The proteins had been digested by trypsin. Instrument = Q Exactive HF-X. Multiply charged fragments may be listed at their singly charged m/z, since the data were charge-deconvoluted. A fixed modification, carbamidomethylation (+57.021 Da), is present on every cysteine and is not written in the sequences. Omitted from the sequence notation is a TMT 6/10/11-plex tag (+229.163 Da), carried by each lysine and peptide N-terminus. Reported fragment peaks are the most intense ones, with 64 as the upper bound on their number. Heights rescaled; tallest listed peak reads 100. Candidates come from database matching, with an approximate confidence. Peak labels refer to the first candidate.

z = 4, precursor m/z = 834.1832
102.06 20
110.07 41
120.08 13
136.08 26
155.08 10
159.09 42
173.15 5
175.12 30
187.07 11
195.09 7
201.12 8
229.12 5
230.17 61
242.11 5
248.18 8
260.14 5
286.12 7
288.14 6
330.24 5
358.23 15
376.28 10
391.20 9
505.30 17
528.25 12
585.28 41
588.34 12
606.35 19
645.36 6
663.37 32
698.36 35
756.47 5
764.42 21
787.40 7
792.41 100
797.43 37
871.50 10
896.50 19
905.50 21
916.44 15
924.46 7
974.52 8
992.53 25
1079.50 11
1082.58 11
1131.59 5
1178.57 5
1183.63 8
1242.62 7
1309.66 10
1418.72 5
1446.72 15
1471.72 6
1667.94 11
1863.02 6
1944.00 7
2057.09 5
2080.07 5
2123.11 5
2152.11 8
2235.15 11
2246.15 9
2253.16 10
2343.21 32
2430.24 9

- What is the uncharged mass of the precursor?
  Taking the proton mass 1.00728 off the m/z and then multiplying by 4 gives 3332.704 Da.

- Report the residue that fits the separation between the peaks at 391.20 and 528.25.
  A gap of 137.05 fits histidine (H), residue mass 137.06.

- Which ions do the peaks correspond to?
  imm E 102.06
imm H 110.07
imm F 120.08
PG internal 155.08
imm W 159.09
y1+ 175.12
GE internal 187.07
GH internal 195.09
IS internal 201.12
cleaved tag 230.17
SPG internal 242.11
TW-CO internal 260.14
PGM internal 286.12
TW internal 288.14
a2+ 330.24
b2+ 358.23
y3+ 391.20
b3+ 505.30
y4+ 528.25
y5+ 585.28
b4-H2O+ 588.34
b4+ 606.35
b5-H2O+ 645.36
b5+ 663.37
y6+ 698.36
PGMIK internal 756.47
a6+ 764.42
b6+ 792.41
y7+ 797.43
PGMIKD internal 871.50
y8+ 896.50
b7+ 905.50
b8-H2O+ 974.52
b8+ 992.53
y9+ 1082.58
y10+ 1183.63
y13+ 1471.72
b14+ 1863.02
y15+ 1944.00
y16+ 2057.09
b16+ 2080.07

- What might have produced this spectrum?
  GAFTGEISPGMIKDCGATWVVLGHSER (prob. 0.99)